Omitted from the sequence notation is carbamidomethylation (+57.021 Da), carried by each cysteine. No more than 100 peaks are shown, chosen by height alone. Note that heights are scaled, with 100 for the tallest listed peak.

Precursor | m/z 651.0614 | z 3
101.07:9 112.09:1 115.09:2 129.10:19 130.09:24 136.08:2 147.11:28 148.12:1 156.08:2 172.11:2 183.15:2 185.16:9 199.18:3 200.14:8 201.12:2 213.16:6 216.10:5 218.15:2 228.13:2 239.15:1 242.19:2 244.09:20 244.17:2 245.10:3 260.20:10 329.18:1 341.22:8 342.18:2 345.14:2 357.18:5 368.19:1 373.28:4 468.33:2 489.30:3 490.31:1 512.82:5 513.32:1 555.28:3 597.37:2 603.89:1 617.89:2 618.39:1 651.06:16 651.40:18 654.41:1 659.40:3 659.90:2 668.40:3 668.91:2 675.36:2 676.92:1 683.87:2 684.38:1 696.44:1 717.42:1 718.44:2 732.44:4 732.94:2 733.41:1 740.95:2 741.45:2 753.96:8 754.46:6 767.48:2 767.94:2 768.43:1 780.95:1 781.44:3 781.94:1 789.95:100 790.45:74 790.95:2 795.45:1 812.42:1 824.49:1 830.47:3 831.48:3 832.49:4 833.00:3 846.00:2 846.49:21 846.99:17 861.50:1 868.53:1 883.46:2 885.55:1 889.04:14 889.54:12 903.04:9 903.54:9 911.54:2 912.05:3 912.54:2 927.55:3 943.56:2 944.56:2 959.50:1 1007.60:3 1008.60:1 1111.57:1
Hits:
  LVVREVATRPLTQDLLK (confidence 0.99)
Modifications: none; Theoretical neutral mass: 1950.1626 Da; Mass error: -0.1 ppm; Intensity explained: 77%; From protein: Villin-1 (Vil1, Q62468); Location: 265-281; Observed mass: 1950.162 Da; Order not shown by the fragments: L1-V2, V3-R4, P10-L11
Ions assigned:
m/z 789.95: b14++
m/z 790.45: b14++ isotope
m/z 147.11: y1
m/z 130.09: y1-NH3
m/z 846.49: b15++
m/z 244.09: int QD
m/z 129.10: y1-H2O
m/z 651.40: precursor+++ isotope
m/z 846.99: b15++ isotope
m/z 651.06: precursor+++
m/z 260.20: y2
m/z 101.07: immonium Q
m/z 185.16: a2
m/z 903.54: b16++ isotope
m/z 903.04: b16++
m/z 213.16: b2
m/z 216.10: int QD-CO
m/z 357.18: int QDL
m/z 512.82: b9++
m/z 373.28: y3
m/z 732.44: b13++
m/z 927.55: y8
m/z 1007.60: b9-NH3
m/z 668.40: b12++
m/z 781.44: b14-NH3++
m/z 245.10: int QD isotope
m/z 659.40: b12-H2O++
m/z 555.28: int PLTQD
m/z 668.91: b12++ isotope
m/z 732.94: b13++ isotope
m/z 659.90: b12-H2O++ isotope
m/z 242.19: y2-H2O
m/z 790.95: b14++ 2nd isotope
m/z 617.89: b11++
m/z 597.37: b5
m/z 468.33: b4
m/z 767.48: b7
m/z 345.14: int TQD
m/z 112.09: immonium R-NH3
m/z 861.50: y15-NH3++
m/z 696.44: b6
m/z 513.32: b9++ isotope
m/z 780.95: b14-H2O++
m/z 618.39: b11++ isotope
m/z 1008.60: b9-NH3 isotope
m/z 148.12: y1 isotope
m/z 868.53: b8
m/z 781.94: b14-NH3++ isotope
m/z 717.42: y6

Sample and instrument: Sample species: Mus musculus. Sample conditions: fraction: SAX fraction pH 11. The digesting enzyme was trypsin. The experiment used HCD for fragmentation.